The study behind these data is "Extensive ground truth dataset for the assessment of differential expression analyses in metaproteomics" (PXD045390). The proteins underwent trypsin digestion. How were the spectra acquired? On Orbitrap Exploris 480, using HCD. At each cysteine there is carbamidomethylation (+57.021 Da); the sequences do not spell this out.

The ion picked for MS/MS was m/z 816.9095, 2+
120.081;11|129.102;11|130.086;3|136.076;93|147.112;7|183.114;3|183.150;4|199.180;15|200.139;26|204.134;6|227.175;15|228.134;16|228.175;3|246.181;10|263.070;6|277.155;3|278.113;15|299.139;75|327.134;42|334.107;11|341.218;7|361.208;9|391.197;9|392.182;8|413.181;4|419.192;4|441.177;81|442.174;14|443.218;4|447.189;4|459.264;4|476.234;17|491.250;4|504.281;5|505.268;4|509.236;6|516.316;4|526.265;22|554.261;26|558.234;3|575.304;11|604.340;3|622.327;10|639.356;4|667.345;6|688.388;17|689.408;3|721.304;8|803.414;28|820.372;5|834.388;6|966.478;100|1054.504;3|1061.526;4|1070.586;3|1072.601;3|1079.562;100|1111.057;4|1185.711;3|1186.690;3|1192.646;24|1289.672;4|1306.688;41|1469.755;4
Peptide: YYNIIYDLVDDVK [0.99]
Modified residues: none
Explained intensity: 85%
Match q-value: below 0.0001
Precursor neutral mass: 1631.804 Da
Order taken from the database: none
Peak annotations:
y(8): 966.478
y(9): 1079.562
Imm-Y: 136.076
b(3): 441.177
a(2): 299.139
b(2): 327.134
y(11): 1306.688
y(7): 803.414
internal-NI-CO: 200.139
b(4): 554.261
y(10): 1192.646
a(4): 526.265
y(4): 476.234
y(6): 688.388
internal-NI: 228.134
internal-II-CO: 199.180
internal-YN: 278.113
internal-II: 227.175
y(5): 575.304
y(1)-H2O: 129.102
y(2): 246.181
internal-YNI: 391.197
y(3): 361.208
internal-IYD: 392.182
y(1): 147.112
internal-NII: 341.218
b(5): 667.345
internal-YNII: 504.281
internal-IIYD: 505.268
y(12): 1469.755
internal-YDLV: 491.250
y(11)-NH3: 1289.672
a(3): 413.181
internal-IY: 277.155
y(1)-NH3: 130.086